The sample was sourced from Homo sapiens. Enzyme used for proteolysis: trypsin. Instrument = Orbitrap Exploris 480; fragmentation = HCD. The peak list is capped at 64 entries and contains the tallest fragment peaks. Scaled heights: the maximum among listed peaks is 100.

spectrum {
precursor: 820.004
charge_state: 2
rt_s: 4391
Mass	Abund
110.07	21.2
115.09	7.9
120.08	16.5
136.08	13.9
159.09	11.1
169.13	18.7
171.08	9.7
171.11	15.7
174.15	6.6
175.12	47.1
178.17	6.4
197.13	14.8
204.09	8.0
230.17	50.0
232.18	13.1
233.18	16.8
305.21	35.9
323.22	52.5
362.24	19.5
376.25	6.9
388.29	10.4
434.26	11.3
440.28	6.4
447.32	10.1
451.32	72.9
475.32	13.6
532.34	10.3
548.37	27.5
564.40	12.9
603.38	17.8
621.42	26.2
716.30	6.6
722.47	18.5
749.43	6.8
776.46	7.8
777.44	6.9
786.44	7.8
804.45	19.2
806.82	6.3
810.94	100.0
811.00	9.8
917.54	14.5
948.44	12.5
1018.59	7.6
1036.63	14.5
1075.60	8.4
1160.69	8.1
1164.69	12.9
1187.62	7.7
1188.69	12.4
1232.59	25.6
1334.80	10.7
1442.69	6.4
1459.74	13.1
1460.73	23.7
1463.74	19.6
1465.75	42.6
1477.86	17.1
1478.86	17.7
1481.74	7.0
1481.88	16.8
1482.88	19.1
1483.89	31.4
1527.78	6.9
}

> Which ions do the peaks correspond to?
  305.21 cleaved tag
  362.24 b1
  447.32 a2
  451.32 y1
  475.32 b2
  532.34 b3
  564.40 y2
  603.38 b4
  621.42 y3
  722.47 y4
  776.46 a7
  786.44 b7-H2O
  804.45 b7
  811.00 parent-H2O^2
  917.54 b8
  1018.59 b9
  1036.63 y8
  1075.60 b10
  1160.69 a11
  1164.69 y10
  1188.69 b11

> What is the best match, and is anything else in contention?
[+304.2071]-GIGAGGSITGLK[+304.2071]
Probability correct: 0.99
Other possibilities: -

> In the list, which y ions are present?
y1, y2, y3, y4, y8 and y10.

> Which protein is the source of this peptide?
DNA damage-binding protein 2 (DDB2, Q92466), residues 152 to 163.